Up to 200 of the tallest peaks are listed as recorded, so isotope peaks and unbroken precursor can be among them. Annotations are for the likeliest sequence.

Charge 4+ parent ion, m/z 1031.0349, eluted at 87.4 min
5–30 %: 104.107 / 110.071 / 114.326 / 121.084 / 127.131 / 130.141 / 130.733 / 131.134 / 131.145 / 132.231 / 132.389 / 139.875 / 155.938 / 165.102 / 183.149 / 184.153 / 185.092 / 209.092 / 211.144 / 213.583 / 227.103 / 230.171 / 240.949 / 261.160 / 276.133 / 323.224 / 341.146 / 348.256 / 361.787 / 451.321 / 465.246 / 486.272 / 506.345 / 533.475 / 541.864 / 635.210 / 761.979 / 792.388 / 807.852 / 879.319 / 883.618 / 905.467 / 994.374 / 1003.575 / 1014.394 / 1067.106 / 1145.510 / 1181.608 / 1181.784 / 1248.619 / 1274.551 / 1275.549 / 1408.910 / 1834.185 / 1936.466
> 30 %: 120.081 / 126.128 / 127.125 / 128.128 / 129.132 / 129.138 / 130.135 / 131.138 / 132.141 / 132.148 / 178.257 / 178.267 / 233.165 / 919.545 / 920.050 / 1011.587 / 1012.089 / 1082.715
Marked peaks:
451.321  y1
883.618  y2
506.345  y3(2+)
1082.715  y4
541.864  y4(2+)
1181.784  y5
1408.910  y7
761.979  y8(2+)
919.545  y11(2+)
1011.587  y13(2+)
261.160  b2
1145.510  b9
1274.551  b10
807.852  b13(2+)
1067.106  y14-NH3(2+)
233.165  a2
183.149  PL-CO internal
185.092  PS internal
209.092  EP-H2O internal
211.144  PL internal
227.103  EP internal
276.133  FQ internal
341.146  PEN internal
486.272  PLFQ internal
110.071  immonium H
120.081  immonium F
126.128  reporter ion
127.125  reporter ion
127.131  reporter ion
128.128  reporter ion
129.132  reporter ion
129.138  reporter ion
130.135  reporter ion
130.141  reporter ion
131.134  reporter ion
131.138  reporter ion
131.145  reporter ion
132.141  reporter ion
132.148  reporter ion
121.084  immonium F isotope
184.153  PL-CO internal isotope
920.050  y11(2+) isotope
1012.089  y13(2+) isotope
1275.549  b10 isotope
Candidate: FILDGWHEM(ox)EPENPLFQPSPSMNNLVAQK(tmtpro)K(tmtpro)
ID confidence: 0.50
Not ruled out: FILDGW(ox)HEMEPENPLFQPSPSMNNLVAQK(tmtpro)K(tmtpro) (0.25); FILDGWH(ox)EMEPENPLFQPSPSMNNLVAQK(tmtpro)K(tmtpro) (0.10)
Neutral mass: 4120.110 Da

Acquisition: Sample: Mus musculus. Recorded for this sample: material: heart. Proteins were digested with trypsin. Spectra were recorded on Orbitrap Fusion Lumos using HCD fragmentation.